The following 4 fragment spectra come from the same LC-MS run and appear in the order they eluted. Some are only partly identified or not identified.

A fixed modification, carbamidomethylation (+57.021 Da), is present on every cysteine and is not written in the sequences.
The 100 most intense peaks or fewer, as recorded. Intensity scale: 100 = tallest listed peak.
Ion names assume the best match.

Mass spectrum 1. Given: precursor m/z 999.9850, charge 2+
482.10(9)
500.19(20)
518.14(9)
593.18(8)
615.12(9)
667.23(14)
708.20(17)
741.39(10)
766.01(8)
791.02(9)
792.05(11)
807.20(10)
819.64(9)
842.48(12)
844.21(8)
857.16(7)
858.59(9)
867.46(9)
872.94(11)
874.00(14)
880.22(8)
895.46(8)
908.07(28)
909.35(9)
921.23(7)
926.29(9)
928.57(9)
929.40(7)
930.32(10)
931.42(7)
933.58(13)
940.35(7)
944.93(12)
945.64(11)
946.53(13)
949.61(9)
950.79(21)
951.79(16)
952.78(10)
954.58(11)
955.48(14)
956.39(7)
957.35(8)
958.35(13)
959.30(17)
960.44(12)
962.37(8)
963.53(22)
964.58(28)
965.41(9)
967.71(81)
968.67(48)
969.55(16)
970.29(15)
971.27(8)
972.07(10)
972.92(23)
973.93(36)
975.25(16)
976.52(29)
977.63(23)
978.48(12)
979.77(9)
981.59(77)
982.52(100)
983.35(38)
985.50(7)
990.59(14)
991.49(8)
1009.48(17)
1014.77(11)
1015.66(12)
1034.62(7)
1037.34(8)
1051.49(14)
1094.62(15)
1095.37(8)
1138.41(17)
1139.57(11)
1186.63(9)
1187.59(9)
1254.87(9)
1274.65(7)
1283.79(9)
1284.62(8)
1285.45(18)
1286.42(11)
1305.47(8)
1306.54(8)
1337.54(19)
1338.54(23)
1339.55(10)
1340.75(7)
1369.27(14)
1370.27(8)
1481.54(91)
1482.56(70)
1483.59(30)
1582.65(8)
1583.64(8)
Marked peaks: 593.18 is y_5, 708.20 is y_6, 807.20 is y_7, 1037.34 is y_9, 1138.41 is y_10, 1285.45 is y_11, 1481.54 is y_13, 741.39 is y_13^2, 1582.65 is y_14, 842.48 is y_15^2, 518.14 is b_5, 615.12 is b_6, 962.37 is b_9, 500.19 is b_5-H2O, 1139.57 is y_10 M+1, 1286.42 is y_11 M+1, 1482.56 is y_13 M+1, 1583.64 is y_14 M+1
Leading candidate: IAMTTPVFTETVDTEESK - 0.90
Elemental formula: C86H139N19O33S; Precursor error: +2.6 ppm; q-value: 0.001

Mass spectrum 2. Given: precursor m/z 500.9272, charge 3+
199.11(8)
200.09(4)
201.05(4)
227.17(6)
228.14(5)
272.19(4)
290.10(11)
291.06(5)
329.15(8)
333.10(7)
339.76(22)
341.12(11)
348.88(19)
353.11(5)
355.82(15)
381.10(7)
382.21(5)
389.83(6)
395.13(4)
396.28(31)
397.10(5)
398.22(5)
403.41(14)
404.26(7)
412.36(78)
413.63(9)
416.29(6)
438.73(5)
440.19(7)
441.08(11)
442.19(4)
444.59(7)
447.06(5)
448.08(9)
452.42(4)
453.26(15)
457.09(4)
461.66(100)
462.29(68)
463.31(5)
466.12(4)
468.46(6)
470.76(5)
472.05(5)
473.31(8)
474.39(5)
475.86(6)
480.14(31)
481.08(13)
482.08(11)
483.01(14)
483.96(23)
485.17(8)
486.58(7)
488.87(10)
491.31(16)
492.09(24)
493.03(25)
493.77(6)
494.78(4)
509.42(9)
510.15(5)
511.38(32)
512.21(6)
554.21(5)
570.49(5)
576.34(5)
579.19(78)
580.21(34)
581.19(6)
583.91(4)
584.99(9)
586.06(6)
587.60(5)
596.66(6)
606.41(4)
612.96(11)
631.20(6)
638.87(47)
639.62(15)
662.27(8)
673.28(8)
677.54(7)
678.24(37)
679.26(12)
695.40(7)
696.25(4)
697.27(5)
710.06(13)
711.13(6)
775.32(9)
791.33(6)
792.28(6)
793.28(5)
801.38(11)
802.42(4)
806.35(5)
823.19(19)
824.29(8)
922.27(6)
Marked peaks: 333.10 is y_2, 480.14 is y_3, 579.19 is y_4, 290.10 is y_4^2, 678.24 is y_5, 339.76 is y_5^2, 791.33 is y_6, 396.28 is y_6^2, 509.42 is y_8^2, 638.87 is y_10^2, 483.96 is b_4, 710.06 is b_6, 355.82 is b_6^2, 823.19 is b_7, 412.36 is b_7^2, 922.27 is b_8, 461.66 is b_8^2, 511.38 is b_9^2, 584.99 is b_10^2, 481.08 is y_3 M+1, 580.21 is y_4 M+1, 679.26 is y_5 M+1, 711.13 is b_6 M+1, 824.29 is b_7 M+1
Leading candidate: SHQMPELVVFWK - 0.99
Elemental formula: C71H105N17O17S; Precursor error: +0.2 ppm; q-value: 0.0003

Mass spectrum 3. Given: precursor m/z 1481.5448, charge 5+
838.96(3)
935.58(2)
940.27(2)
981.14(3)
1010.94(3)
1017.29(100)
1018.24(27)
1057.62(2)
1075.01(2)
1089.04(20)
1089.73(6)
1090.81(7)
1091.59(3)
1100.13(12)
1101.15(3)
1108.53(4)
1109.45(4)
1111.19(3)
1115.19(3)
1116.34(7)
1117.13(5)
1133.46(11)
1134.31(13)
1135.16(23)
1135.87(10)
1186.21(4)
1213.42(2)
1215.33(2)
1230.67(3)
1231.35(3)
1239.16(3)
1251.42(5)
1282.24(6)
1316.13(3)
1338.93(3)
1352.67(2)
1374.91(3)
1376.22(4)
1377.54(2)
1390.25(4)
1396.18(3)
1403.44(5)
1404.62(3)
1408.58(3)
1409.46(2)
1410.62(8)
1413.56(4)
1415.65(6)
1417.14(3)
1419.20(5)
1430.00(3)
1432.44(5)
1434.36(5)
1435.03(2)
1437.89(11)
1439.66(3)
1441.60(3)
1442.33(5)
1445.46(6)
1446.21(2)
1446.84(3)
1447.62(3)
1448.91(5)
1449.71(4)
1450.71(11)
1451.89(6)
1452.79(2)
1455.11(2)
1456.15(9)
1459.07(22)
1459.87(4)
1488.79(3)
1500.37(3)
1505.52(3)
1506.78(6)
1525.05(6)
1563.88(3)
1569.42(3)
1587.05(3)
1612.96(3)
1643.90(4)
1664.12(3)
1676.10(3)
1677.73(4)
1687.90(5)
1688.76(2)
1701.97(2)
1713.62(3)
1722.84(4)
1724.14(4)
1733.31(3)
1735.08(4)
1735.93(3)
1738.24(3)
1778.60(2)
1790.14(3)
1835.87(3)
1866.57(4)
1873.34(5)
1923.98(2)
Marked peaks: none
Leading candidate: none found

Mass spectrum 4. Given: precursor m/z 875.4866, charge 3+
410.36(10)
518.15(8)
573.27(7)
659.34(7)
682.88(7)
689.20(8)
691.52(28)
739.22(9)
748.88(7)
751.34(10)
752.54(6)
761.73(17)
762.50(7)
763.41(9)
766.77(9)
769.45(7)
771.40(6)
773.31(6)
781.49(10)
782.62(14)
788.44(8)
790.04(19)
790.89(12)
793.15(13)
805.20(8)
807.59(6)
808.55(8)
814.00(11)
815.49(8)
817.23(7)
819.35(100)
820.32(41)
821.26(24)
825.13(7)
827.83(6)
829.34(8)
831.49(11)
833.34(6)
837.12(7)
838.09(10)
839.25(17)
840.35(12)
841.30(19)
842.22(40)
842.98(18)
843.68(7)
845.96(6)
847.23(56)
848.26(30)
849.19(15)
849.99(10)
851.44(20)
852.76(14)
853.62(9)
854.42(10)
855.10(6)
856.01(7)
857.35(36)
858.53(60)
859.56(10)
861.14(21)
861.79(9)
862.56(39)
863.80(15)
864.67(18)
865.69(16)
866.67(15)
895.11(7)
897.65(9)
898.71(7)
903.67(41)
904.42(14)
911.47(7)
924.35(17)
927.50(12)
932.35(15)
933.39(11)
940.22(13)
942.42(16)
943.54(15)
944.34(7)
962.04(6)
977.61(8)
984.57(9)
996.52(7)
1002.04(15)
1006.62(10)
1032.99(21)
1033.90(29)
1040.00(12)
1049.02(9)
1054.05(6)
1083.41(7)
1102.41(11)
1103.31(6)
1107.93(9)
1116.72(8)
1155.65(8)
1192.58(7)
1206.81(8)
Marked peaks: 518.15 is y_5, 819.35 is y_8, 410.36 is y_8^2, 932.35 is y_9, 842.22 is y_16^2, 659.34 is b_7, 829.34 is b_9, 942.42 is b_10, 847.23 is b_17^2, 903.67 is b_18^2, 1054.05 is b_21^2, 1102.41 is y_11 or b_23-H2O^2, 820.32 is y_8 M+1, 933.39 is y_9 M+1
Leading candidate: ISTASAQLGLPELQLGIIPGFGGTQR - 0.90
Elemental formula: C117H194N32O36; Precursor error: +1.8 ppm; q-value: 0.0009

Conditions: Cleavage enzyme: trypsin. Precursor fragmentation: CID. Fragment tolerance: 0.5 m/z.